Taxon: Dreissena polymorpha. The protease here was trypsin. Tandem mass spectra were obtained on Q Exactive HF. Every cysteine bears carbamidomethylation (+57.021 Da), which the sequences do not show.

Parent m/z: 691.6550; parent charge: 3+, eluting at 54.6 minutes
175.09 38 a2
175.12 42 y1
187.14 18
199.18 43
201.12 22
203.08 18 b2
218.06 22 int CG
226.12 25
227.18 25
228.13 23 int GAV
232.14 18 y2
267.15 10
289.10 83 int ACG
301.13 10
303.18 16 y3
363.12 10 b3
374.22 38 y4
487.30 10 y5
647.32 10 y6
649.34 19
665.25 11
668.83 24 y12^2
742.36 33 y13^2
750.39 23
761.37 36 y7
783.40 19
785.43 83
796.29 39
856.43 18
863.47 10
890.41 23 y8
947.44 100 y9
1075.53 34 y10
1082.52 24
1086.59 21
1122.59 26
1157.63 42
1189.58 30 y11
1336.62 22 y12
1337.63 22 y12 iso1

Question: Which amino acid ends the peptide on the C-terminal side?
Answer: R (arginine).

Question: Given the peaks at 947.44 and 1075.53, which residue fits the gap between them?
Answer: The gap is 128.09, which matches lysine (K), residue mass 128.09.

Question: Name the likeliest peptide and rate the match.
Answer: MACGAVFFNKGENCIAAGR
Match confidence: 0.99